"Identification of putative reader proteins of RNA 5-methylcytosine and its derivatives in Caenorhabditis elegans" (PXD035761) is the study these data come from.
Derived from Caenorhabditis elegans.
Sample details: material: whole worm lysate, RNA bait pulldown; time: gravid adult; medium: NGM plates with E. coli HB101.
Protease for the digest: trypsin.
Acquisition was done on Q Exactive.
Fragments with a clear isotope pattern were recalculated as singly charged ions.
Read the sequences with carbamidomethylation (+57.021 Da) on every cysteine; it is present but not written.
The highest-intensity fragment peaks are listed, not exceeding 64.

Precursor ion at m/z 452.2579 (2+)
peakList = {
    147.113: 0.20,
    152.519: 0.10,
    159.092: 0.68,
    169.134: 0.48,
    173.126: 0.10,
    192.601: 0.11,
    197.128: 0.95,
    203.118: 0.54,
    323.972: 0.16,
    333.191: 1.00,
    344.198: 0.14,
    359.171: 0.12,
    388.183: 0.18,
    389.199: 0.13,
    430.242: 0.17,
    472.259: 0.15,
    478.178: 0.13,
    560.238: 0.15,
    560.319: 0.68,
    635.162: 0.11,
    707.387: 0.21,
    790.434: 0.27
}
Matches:
* (+26)-LGFAGVWK - 85%
PTMs: an acetaldehyde adduct on the N-terminus | Monoisotopic mass: 902.5014 Da | Bonds covered: 5 of 7 | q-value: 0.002 | Neutral mass: 902.501 Da | Order not fixed by the main ion series: L1-G2, A4-G5
Identified fragments: 333.191 y2; 197.128 b2; 159.092 Imm-W; 560.319 y5; 169.134 a2; 707.387 y6; 147.113 y1; 472.259 b5; 344.198 b3